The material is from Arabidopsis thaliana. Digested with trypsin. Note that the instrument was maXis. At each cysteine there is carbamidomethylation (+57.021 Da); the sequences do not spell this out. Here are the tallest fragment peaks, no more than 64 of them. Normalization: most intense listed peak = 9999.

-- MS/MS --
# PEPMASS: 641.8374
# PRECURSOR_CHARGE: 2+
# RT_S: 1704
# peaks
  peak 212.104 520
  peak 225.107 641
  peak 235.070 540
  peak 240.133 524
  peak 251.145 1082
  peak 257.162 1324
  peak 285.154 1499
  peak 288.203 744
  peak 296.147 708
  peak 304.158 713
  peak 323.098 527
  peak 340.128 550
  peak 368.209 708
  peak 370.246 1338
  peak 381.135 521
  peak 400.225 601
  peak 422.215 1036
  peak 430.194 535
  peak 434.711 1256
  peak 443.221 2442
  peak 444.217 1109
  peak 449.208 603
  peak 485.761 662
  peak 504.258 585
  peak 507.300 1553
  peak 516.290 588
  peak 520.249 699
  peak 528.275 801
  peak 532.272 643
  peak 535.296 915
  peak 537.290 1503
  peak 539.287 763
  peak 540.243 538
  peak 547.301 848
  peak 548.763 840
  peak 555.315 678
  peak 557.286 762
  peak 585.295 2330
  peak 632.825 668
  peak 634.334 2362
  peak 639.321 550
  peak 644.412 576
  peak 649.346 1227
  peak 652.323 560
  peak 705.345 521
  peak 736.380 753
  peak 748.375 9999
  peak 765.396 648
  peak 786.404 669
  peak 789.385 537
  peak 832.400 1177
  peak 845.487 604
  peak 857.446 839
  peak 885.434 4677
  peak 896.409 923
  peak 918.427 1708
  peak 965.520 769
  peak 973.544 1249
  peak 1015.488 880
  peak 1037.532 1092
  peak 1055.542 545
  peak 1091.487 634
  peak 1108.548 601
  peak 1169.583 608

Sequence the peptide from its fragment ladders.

Taking the precursor at m/z 641.8374 with its charge of 2+, we get a neutral mass of 1281.660 Da.

The y series is read from the C-terminus and starts from water plus a proton (19.018):
y ion 547.301: +528.283 = unidentified residues
y ion 634.334: +87.033 = S
y ion 748.375: +114.041 = N
y ion 885.434: +137.059 = H
y ion 1055.542: +170.108 = tentatively A + V, or G + L/I, order unknown
y ion 1169.583: +114.041 = maybe N, or G + G
From the final y ion to the full peptide (MH+): 113.08 = L/I

The b series is read from the N-terminus and starts from a proton (1.007):
b ion 285.154: +284.147 = tentatively F + H, or Q + R, order unknown
b ion 535.296: +250.142 = tentatively H + L/I, order unknown
b ion 649.346: +114.050 = N
b ion 736.380: +87.034 = S
b ion 896.409: +160.029 = C(+57.02)
b ion 1108.548: +212.139 = tentatively L/I + V, order unknown
Step from the final b ion to the whole peptide (MH+ - H2O): 156.11 = R

Given the precursor mass, the b ion at 285.154 and the y ion at 1055.542 break bonds that are 57.02 apart: G
Given the precursor mass, the b ion at 285.154 and the y ion at 885.434 break bonds that are 113.09 apart: L/I

What the steps support is L<114.041>GLHNSC<212.139>R; they leave the rest open. L stands for leucine or isoleucine, which have the same mass.

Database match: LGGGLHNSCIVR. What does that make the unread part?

- GG: calculated 114.043, observed 114.041
- IV: calculated 212.152, observed 212.139
The peptide's calculated mass is 1281.661 Da.

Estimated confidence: very high, 99%
Fragment annotation:
257.162 y2-NH3
285.154 b4
370.246 y3-NH3
422.215 int. GLHN
434.711 y7-NH3(2+)
443.221 y7(2+)
507.300 a6
528.275 y9(2+)
535.296 b6
547.301 y4
585.295 y11(2+)
632.825 prec-H2O(2+)
634.334 y5
649.346 b7
736.380 b8
748.375 y6
885.434 y7
896.409 b9
1037.532 y9-H2O
1055.542 y9
1108.548 b11
1169.583 y11